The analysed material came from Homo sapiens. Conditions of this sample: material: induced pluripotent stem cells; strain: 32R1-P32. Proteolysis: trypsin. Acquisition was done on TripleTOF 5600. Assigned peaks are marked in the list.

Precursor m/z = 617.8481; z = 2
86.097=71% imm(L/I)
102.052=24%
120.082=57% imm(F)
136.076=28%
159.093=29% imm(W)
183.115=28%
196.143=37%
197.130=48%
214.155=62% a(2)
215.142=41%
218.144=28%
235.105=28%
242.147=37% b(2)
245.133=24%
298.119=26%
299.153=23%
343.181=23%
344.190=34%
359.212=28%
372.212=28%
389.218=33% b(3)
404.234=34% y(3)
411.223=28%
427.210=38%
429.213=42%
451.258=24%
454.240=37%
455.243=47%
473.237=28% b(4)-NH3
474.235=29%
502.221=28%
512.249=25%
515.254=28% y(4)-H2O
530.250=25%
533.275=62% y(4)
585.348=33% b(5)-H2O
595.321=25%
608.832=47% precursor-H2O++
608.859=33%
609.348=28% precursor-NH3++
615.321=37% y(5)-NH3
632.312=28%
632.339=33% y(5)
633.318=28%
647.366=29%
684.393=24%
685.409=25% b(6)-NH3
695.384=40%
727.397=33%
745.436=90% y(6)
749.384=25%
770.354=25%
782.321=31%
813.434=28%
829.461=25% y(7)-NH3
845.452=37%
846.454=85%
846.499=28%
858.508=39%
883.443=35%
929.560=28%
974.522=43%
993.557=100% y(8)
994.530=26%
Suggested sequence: QLFTLVEWAK
Match probability: 99%
Modified residues: none | Chemical formula: C60H91N13O15 | Cleavages seen: 6 of 9 | Observed mass: 1233.682 Da